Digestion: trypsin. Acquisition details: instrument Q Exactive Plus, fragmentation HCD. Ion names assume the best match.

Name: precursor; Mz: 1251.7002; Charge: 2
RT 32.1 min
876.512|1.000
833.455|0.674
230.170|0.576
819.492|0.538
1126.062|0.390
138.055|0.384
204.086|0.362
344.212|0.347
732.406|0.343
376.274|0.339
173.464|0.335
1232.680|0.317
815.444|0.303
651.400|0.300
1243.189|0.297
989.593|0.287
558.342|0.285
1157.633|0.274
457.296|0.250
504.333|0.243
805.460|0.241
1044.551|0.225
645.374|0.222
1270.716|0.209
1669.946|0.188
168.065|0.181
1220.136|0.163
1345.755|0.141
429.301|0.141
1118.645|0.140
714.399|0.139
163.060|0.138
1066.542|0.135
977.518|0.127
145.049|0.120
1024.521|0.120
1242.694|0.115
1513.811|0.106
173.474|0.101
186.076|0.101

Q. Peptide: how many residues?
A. It has 19 residues.

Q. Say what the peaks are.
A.
whole tag: 230.170
b1: 344.212
y1: 376.274
a2: 429.301
b2: 457.296
y2: 504.333
b3: 558.342
b4: 645.374
y3: 651.400
b5-18: 714.399
b5: 732.406
a6: 805.460
b6-18: 815.444
y5: 819.492
b6: 833.455
y6: 876.512
y7: 989.593
b8: 1044.551
y8: 1118.645
b9: 1157.633
y9: 1232.680
p-18^2: 1242.694
p-17^2: 1243.189
b10: 1270.716
y10: 1345.755
b12: 1513.811
y13: 1669.946

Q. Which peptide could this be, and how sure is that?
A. (+229.16)-NLTSSTPNLINELGPAFQK(+229.16) 99%

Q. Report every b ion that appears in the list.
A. b1, b2, b3, b4, b5, b6, b8, b9, b10 and b12.

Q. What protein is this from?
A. F-actin-capping protein subunit alpha (CTHT_0041430, P9WF01, Chaetomium thermophilum), residues 31 to 49.

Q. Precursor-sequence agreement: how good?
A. The calculated m/z comes out at 1251.7020, for an error of -1.5 ppm.